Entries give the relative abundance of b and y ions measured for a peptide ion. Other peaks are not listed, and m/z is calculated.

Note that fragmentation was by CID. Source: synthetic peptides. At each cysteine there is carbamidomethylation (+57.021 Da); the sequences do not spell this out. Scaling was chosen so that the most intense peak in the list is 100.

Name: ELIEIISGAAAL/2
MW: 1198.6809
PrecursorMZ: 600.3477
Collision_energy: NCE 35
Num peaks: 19
203.139 7 y(2)
243.134 9 b(2)
274.176 6 y(3)
345.213 2 y(4)
356.218 10 b(3)
402.235 7 y(5)
485.261 24 b(4)
489.267 87 y(6)
598.345 1 b(5)
711.429 100 b(6)
715.435 8 y(8)
798.461 9 b(7)
844.477 9 y(9)
855.482 1 b(8)
926.519 14 b(9)
957.562 2 y(10)
997.556 27 b(10)
1068.594 24 b(11)
1070.646 2 y(11)

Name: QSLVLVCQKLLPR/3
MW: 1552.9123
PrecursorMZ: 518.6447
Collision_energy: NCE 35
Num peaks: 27
175.119 2 y(1)
193.132 1 y(3) 2+
216.098 2 b(2)
272.172 2 y(2)
329.182 3 b(3)
377.750 1 y(6) 2+
385.256 3 y(3)
428.250 3 b(4)
457.766 27 y(7) 2+
498.340 8 y(4)
507.300 45 y(8) 2+
541.334 1 b(5)
563.842 100 y(9) 2+
585.339 1 b(10) 2+
613.376 24 y(10) 2+
626.435 1 y(5)
640.403 2 b(6)
641.881 1 b(11) 2+
669.918 21 y(11) 2+
690.408 1 b(12) 2+
713.434 3 y(12) 2+
754.493 1 y(6)
800.433 1 b(7)
914.524 1 y(7)
928.492 1 b(8)
1056.587 1 b(9)
1169.671 1 b(10)

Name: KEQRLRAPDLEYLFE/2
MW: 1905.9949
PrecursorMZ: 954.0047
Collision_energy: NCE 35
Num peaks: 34
295.129 3 y(2)
386.203 1 b(3)
408.213 1 y(3)
490.293 2 b(8) 2+
542.305 5 b(4)
547.807 85 b(9) 2+
571.276 2 y(4)
604.349 5 b(10) 2+
655.389 4 b(5)
668.870 35 b(11) 2+
683.356 1 y(11) 2+
700.319 1 y(5)
750.402 14 b(12) 2+
761.407 4 y(12) 2+
806.944 19 b(13) 2+
811.490 8 b(6)
813.403 8 y(6)
825.436 100 y(13) 2+
880.478 34 b(14) 2+
882.527 6 b(7)
889.957 50 y(14) 2+
928.430 3 y(7)
979.580 2 b(8)
1025.483 4 y(8)
1094.607 41 b(9)
1096.520 5 y(9)
1207.691 1 b(10)
1252.621 4 y(10)
1336.733 1 b(11)
1365.705 8 y(11)
1499.797 1 b(12)
1521.806 1 y(12)
1612.881 1 b(13)
1649.865 1 y(13)

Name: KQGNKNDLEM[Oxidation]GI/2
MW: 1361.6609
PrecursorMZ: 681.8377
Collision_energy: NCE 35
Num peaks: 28
257.161 6 b(2)
314.182 2 b(3)
336.159 46 y(3)
393.199 2 b(7) 2+
428.225 6 b(4)
449.741 5 b(8) 2+
465.201 13 y(4)
468.229 1 y(8) 2+
514.262 32 b(9) 2+
525.250 6 y(9) 2+
553.761 2 y(10) 2+
556.320 100 b(5)
578.285 45 y(5)
587.780 74 b(10) 2+
616.290 46 b(11) 2+
617.790 50 y(11) 2+
670.363 10 b(6)
693.312 3 y(6)
785.390 68 b(7)
807.355 14 y(7)
898.474 61 b(8)
935.450 13 y(8)
1027.517 93 b(9)
1049.493 6 y(9)
1106.515 56 y(10)
1174.552 2 b(10)
1231.574 1 b(11)
1234.573 17 y(11)

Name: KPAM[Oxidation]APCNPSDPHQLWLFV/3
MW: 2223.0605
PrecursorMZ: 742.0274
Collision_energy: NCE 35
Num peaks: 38
226.155 1 b(2)
258.136 1 b(5) 2+
265.155 100 y(2)
297.192 1 b(3)
378.239 26 y(3)
443.699 14 b(8) 2+
492.225 5 b(9) 2+
515.265 8 b(5)
520.290 12 y(8) 2+
535.742 15 b(10) 2+
564.318 23 y(4)
577.803 5 y(9) 2+
593.255 77 b(11) 2+
612.317 5 b(6)
621.319 2 y(10) 2+
669.846 50 y(11) 2+
677.402 10 y(5)
710.311 10 b(13) 2+
772.348 6 b(7)
774.340 6 b(14) 2+
805.461 4 y(6)
806.882 3 y(13) 2+
855.409 4 y(14) 2+
886.391 28 b(8)
890.927 4 y(15) 2+
942.520 9 y(7)
983.444 16 b(9)
999.964 2 y(17) 2+
1039.572 41 y(8)
1070.476 4 b(10)
1154.599 13 y(9)
1185.503 13 b(11)
1241.631 2 y(10)
1282.555 1 b(12)
1338.684 6 y(11)
1419.614 1 b(13)
1452.727 1 y(12)
1660.757 1 b(15)

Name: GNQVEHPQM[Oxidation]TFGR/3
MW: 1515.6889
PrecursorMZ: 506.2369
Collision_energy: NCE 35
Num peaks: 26
172.072 7 b(2)
175.119 1 y(1)
190.108 1 y(3) 2+
232.140 1 y(2)
240.632 1 y(4) 2+
300.130 10 b(3)
314.150 1 y(5) 2+
378.179 1 y(6) 2+
379.209 1 y(3)
399.199 17 b(4)
426.705 16 y(7) 2+
445.709 1 b(8) 2+
480.257 4 y(4)
519.227 1 b(9) 2+
528.241 4 b(5)
559.756 100 y(9) 2+
569.751 1 b(10) 2+
609.290 63 y(10) 2+
627.292 2 y(5)
643.285 1 b(11) 2+
665.300 7 b(6)
671.796 1 b(12) 2+
673.320 73 y(11) 2+
755.350 1 y(6)
852.403 1 y(7)
989.462 1 y(8)

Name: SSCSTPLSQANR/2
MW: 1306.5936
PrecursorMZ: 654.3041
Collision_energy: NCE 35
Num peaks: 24
289.162 3 y(2)
335.102 3 b(3)
360.199 6 y(3)
393.217 1 y(7) 2+
422.134 2 b(4)
443.741 1 y(8) 2+
487.257 14 y(9) 2+
488.258 11 y(4)
523.182 10 b(5)
567.272 21 y(10) 2+
575.290 16 y(5)
610.788 1 y(11) 2+
620.234 1 b(6)
688.374 1 y(6)
733.319 4 b(7)
785.426 100 y(7)
820.351 2 b(8)
886.474 11 y(8)
948.409 3 b(9)
973.506 11 y(9)
1019.446 3 b(10)
1133.489 3 b(11)
1133.537 3 y(10)
1220.569 1 y(11)